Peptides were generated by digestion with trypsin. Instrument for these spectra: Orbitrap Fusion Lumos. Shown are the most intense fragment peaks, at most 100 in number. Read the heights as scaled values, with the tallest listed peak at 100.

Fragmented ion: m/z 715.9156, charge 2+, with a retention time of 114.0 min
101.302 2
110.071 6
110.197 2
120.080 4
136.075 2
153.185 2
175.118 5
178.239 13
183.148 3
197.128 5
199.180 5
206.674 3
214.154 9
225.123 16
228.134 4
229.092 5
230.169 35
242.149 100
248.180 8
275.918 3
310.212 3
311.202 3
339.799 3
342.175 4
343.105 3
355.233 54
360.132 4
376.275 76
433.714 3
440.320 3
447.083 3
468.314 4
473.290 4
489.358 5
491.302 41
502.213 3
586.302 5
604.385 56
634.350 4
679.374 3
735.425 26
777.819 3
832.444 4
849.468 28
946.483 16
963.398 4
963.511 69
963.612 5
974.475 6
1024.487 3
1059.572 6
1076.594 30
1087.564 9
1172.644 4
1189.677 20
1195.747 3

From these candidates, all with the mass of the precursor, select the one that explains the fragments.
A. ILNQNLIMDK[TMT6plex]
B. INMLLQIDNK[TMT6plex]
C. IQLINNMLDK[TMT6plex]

Choose C, IQLINNMLDK[TMT6plex].

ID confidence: 99%
Marked peaks:
m/z 214.15: a(2)
m/z 225.12: b(2)-NH3
m/z 228.13: int. IN
m/z 229.09: int. NN
m/z 230.17: intact tag
m/z 242.15: b(2)
m/z 342.18: int. INN
m/z 355.23: b(3)
m/z 360.13: int. NNM
m/z 376.28: y(1)
m/z 440.32: a(4)
m/z 468.31: b(4)
m/z 473.29: y(2)-H2O
m/z 491.30: y(2)
m/z 604.39: y(3)
m/z 679.37: b(6)-NH3
m/z 735.43: y(4)
m/z 832.44: y(5)-NH3
m/z 849.47: y(5)
m/z 946.48: y(6)-NH3
m/z 963.51: y(6)
m/z 1059.57: y(7)-NH3
m/z 1076.59: y(7)
m/z 1172.64: y(8)-NH3
m/z 1189.68: y(8)